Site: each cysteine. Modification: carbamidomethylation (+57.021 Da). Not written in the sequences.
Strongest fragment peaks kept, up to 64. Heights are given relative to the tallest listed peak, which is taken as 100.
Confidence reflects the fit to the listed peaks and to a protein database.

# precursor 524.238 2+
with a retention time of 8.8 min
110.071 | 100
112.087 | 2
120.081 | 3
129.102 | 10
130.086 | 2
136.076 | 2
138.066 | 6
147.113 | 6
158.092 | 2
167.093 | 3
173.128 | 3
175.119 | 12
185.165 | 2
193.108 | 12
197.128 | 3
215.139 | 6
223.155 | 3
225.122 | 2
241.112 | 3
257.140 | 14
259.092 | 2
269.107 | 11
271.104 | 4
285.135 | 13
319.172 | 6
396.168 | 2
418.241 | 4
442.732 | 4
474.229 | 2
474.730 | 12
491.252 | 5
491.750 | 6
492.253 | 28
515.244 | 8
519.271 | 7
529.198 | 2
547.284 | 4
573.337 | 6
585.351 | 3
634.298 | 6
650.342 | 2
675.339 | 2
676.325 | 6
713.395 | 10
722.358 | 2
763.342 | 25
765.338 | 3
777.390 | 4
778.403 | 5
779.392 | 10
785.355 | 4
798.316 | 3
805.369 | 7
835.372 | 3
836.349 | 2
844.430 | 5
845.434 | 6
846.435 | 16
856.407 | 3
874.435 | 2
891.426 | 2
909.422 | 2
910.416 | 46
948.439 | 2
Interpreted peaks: {"110.07": "Imm-H", "112.09": "Imm-R-NH3", "120.08": "Imm-F", "158.09": "y1-NH3", "175.12": "y1", "257.14": "a2", "285.14": "b2", "396.17": "b3-H2O", "519.27": "y4", "634.30": "y5", "763.34": "y6", "910.42": "y7"}
Proposed peptides:
1) HFEDCALR	0.99
Theoretical neutral mass: 1046.4604 Da; Explained intensity: 46%; Residues whose order the peaks leave open: C5-L7

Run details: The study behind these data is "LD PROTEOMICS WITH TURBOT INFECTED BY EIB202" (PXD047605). organism=Scophthalmus maximus. Recorded for this sample: material: liver lipid droplets; time: 48 hours post-injection; treatment: PBS injection (control). The proteins had been digested by trypsin. Acquisition: HCD on Q Exactive HF.